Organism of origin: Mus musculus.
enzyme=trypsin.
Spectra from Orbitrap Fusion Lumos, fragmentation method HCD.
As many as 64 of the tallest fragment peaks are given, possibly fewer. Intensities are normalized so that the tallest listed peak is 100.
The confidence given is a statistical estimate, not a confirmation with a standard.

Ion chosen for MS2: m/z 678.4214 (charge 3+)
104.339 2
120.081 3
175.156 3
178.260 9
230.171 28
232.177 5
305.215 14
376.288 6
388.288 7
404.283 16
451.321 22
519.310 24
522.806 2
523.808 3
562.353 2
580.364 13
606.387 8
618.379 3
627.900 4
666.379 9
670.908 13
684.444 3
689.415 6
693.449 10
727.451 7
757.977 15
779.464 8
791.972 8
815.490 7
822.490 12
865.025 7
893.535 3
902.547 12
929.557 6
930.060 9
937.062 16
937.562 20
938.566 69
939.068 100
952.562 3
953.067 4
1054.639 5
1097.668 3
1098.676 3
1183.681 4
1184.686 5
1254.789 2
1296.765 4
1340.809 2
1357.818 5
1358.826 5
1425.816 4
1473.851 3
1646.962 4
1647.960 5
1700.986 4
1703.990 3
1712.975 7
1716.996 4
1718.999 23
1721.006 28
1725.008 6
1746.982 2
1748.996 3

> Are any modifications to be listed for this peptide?
Yes. Modification(s): a TMTpro tag on the N-terminus, a TMTpro tag on K5 and a TMTpro tag on K9.

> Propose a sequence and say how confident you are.
(tmtpro)-VDFLK(tmtpro)EIEK(tmtpro), probability 99%

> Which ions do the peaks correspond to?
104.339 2 unassigned
120.081 3 Imm-F
175.156 3 unassigned
178.260 9 unassigned
230.171 28 unassigned
232.177 5 unassigned
305.215 14 tag ion
376.288 6 a1
388.288 7 unassigned
404.283 16 b1
451.321 22 y1
519.310 24 b2
522.806 2 unassigned
523.808 3 unassigned
562.353 2 y2-18
580.364 13 y2
606.387 8 b5^2
618.379 3 unassigned
627.900 4 y5^2
666.379 9 b3
670.908 13 b6^2
684.444 3 y6^2
689.415 6 unassigned
693.449 10 y3
727.451 7 b7^2
757.977 15 y7^2
779.464 8 b4
791.972 8 b8^2
815.490 7 y8^2
822.490 12 y4
865.025 7 unassigned
893.535 3 unassigned
902.547 12 unassigned
929.557 6 unassigned
930.060 9 unassigned
937.062 16 unassigned
937.562 20 unassigned
938.566 69 unassigned
939.068 100 unassigned
952.562 3 unassigned
953.067 4 unassigned
1054.639 5 unassigned
1097.668 3 unassigned
1098.676 3 unassigned
1183.681 4 unassigned
1184.686 5 unassigned
1254.789 2 y5
1296.765 4 unassigned
1340.809 2 b6
1357.818 5 unassigned
1358.826 5 unassigned
1425.816 4 unassigned
1473.851 3 unassigned
1646.962 4 unassigned
1647.960 5 unassigned
1700.986 4 unassigned
1703.990 3 unassigned
1712.975 7 unassigned
1716.996 4 unassigned
1718.999 23 unassigned
1721.006 28 unassigned
1725.008 6 unassigned
1746.982 2 unassigned
1748.996 3 unassigned

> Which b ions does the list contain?
b1, b2, b3, b4, b5, b6, b7 and b8.